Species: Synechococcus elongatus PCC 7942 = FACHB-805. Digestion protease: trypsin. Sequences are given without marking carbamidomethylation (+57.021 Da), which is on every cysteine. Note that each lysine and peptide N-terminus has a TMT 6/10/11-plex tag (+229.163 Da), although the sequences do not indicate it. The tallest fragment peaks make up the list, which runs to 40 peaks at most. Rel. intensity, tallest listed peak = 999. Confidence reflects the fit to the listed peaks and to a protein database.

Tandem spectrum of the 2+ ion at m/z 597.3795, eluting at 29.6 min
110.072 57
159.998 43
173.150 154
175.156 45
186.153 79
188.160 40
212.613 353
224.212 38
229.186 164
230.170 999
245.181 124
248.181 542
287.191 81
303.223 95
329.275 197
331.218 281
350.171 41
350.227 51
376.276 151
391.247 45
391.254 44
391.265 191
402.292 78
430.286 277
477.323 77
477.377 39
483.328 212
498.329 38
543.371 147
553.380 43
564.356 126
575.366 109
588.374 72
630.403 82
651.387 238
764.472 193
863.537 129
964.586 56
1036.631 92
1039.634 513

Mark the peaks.
376.28 = y1, 477.32 = y2, 564.36 = y3, 651.39 = y4, 764.47 = y5, 863.54 = y6, 331.22 = b1, 430.29 = b2, 543.37 = b3, 630.40 = b4, 303.22 = a1, 402.29 = a2, 588.37 = p-H2O²⁺, 230.17 = intact tag

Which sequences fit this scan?
TVISSTK
Probability correct: 0.99